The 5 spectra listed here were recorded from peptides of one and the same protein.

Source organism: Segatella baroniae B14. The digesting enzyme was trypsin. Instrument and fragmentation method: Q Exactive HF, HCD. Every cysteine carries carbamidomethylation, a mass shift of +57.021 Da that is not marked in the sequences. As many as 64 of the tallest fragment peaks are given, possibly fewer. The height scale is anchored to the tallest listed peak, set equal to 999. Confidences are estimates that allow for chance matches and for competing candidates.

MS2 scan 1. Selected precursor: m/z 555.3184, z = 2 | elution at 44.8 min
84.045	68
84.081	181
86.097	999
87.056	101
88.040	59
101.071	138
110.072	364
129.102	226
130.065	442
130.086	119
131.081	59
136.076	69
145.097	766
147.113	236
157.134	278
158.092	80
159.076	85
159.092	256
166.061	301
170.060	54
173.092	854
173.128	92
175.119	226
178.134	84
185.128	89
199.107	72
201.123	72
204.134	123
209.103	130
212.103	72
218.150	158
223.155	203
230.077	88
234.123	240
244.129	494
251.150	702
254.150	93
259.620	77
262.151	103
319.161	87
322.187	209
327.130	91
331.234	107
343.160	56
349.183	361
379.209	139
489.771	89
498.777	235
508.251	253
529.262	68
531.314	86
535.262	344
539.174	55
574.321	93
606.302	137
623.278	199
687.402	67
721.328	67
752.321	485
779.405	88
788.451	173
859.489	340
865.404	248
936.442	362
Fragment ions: Imm-K-NH3 84.08, Imm-L/I 86.10, Imm-D 88.04, Imm-H 110.07, y1-H2O 129.10, y1-NH3 130.09, y1 147.11, y2-NH3 201.12, y2 218.15, a2 223.16, b2 251.15, b3 322.19, y3 331.23, y10-H2O^2+ 489.77, y10^2+ 498.78, y6 574.32, y7 687.40, b8 779.41, y8 788.45, y9 859.49
Sequence: LHATLGADIAK [secure, 99%]
Looks chimeric with: ASINDPNDNDAWSSR/3 at m/z 554.57, with b2 159.08, y1 175.12, y2 262.15, y3 349.18, y4 535.26, y5 606.30, y6 721.33

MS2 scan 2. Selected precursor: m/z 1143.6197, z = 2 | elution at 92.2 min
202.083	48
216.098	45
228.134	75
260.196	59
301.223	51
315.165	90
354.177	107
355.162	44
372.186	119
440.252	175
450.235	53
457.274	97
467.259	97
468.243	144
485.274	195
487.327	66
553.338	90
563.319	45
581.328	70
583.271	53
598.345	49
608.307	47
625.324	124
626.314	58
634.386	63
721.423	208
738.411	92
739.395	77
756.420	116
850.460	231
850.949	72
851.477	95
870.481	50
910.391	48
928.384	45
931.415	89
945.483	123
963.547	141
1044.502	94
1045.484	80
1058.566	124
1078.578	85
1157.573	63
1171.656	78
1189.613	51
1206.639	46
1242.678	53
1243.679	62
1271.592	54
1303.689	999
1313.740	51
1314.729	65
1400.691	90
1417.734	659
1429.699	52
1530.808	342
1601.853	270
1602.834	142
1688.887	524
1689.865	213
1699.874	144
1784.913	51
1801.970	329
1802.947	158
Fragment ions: internal-SN 202.08, internal-NI 228.13, y2 260.20, internal-LSN 315.17, b4-H2O 354.18, b4-NH3 355.16, b4 372.19, a5 457.27, b5-H2O 467.26, b5-NH3 468.24, b5 485.27, y4 487.33, b6-NH3 581.33, internal-PQDIE 583.27, b6 598.35, y5 634.39, y6 721.42, b8-H2O 738.41, b8-NH3 739.40, b8 756.42, y7 850.46, y8 963.55, y19^2+ 1058.57, y9 1078.58, y10-NH3 1189.61, y10 1206.64, y11 1303.69, y12-NH3 1400.69, y12 1417.73, y13 1530.81, y14 1601.85, y15 1688.89, y16-NH3 1784.91, y16 1801.97
Sequence: GLSNILSAINPQDIESFNILK [secure, 99%]

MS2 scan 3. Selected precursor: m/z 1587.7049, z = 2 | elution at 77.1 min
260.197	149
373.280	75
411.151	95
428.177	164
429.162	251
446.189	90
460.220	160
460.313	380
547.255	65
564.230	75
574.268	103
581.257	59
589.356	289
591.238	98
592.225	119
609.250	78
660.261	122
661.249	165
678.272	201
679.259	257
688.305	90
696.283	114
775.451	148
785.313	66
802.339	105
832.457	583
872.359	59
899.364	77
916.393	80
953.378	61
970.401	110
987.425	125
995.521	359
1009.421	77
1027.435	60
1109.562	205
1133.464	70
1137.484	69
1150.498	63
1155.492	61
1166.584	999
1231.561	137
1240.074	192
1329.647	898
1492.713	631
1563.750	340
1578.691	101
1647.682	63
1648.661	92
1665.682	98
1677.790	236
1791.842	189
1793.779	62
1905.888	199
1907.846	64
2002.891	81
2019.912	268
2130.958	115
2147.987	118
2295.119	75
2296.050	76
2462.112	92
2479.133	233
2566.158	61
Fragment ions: y2 260.20, y3 373.28, b4-H2O 428.18, b4-NH3 429.16, b4 446.19, internal-PSFQ 460.22, y4 460.31, a5 581.26, y5 589.36, b5-H2O 591.24, b5-NH3 592.23, b5 609.25, b6-H2O 678.27, b6-NH3 679.26, internal-PSFQNN 688.31, b6 696.28, y7 832.46, y8 995.52, b9-H2O 1009.42, b9 1027.44, y9 1109.56, b10-H2O 1137.48, b10 1155.49, y10 1166.58, y21-NH3^2+ 1231.56, y21^2+ 1240.07, y11 1329.65, y12 1492.71, y13 1563.75, p-H2O^2+ 1578.69, b15-NH3 1665.68, y14 1677.79, y15 1791.84, y16 1905.89, y17-NH3 2002.89, y17 2019.91, y18-NH3 2130.96, y18 2147.99, y21-NH3 2462.11, y21 2479.13, y22 2566.16
Sequence: QTTDYSPSFQNNNNAYYGNYGWESILK [secure, 99%]

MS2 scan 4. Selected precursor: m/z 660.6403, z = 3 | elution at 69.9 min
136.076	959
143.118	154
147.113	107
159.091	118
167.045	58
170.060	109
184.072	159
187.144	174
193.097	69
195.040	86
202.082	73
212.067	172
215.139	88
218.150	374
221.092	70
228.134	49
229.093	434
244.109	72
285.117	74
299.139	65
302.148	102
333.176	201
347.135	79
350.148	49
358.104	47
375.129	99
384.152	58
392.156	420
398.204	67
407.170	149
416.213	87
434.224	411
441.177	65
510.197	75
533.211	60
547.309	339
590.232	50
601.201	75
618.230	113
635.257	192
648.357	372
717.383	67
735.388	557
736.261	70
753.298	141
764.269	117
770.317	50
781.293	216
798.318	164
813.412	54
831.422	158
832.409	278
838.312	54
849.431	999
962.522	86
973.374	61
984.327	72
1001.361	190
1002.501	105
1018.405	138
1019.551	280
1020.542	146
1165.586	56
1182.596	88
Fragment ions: Imm-Y 136.08, y1 147.11, Imm-W 159.09, internal-NS-H2O 184.07, internal-TL-CO 187.14, internal-GY-CO 193.10, internal-NS 202.08, b2-NH3 212.07, internal-TL 215.14, y2 218.15, internal-GY 221.09, internal-IN 228.13, b2 229.09, internal-WG 244.11, y3 333.18, internal-YW 350.15, b3-NH3 375.13, internal-GYY 384.15, b3 392.16, internal-YWG 407.17, y4-H2O 416.21, y4 434.22, internal-GYYG 441.18, y5 547.31, b5-NH3 618.23, b5 635.26, y6 648.36, y7-H2O 717.38, y7 735.39, b6-NH3 781.29, b6 798.32, y8-H2O 831.42, y8-NH3 832.41, y8 849.43, y9 962.52, y10-NH3 1002.50, b8 1018.41, y11 1182.60
Sequence: NNYWGYYGINSTLTDAK [secure, 99%]

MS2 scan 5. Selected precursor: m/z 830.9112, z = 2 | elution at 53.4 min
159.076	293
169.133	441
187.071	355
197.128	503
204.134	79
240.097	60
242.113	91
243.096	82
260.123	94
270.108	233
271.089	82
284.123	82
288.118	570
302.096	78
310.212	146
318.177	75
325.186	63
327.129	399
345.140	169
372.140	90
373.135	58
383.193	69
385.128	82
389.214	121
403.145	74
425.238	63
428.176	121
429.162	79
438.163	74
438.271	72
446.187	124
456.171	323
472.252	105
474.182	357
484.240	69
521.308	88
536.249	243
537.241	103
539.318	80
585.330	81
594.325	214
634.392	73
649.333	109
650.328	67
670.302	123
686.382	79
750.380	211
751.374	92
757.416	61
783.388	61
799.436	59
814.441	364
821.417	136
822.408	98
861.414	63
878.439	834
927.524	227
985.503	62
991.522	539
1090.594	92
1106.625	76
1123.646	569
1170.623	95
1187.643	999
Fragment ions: a2 159.08, internal-PV-CO 169.13, b2 187.07, internal-PV 197.13, y2 204.13, a3 260.12, b3-H2O 270.11, internal-GEP 284.12, b3 288.12, internal-PVI 310.21, y3 318.18, b4-H2O 327.13, b4 345.14, internal-GEPV 383.19, y4 389.21, internal-PVIGA 438.27, a5 446.19, b5-H2O 456.17, y5-CH4SO 472.25, b5 474.18, y5 536.25, internal-PVIGAT 539.32, y12^2+ 594.33, y6 649.33, y13-NH3^2+ 650.33, b7 670.30, y7-CH4SO 686.38, y7 750.38, y8-CH4SO 757.42, b8 783.39, y9-CH4SO 814.44, y8 821.42, y9-NH3 861.41, y9 878.44, y10-CH4SO 927.52, y10 991.52, y11 1090.59, y12-CH4SO 1123.65, y12-NH3 1170.62, y12 1187.64
Sequence: DATGEPVIGATIM(+15.99)ANGK [secure, 99%]

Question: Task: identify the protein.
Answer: Outer membrane protein (PBR_0332, D8DXY3).

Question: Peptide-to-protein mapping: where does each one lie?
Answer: DATGEPVIGATIMANGK (38-54), GLSNILSAINPQDIESFNILK (196-216), LHATLGADIAK (477-487), QTTDYSPSFQNNNNAYYGNYGWESILK (490-516), NNYWGYYGINSTLTDAK (556-572).

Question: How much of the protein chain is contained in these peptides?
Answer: Coverage: 93 of 1030 residues, 9%.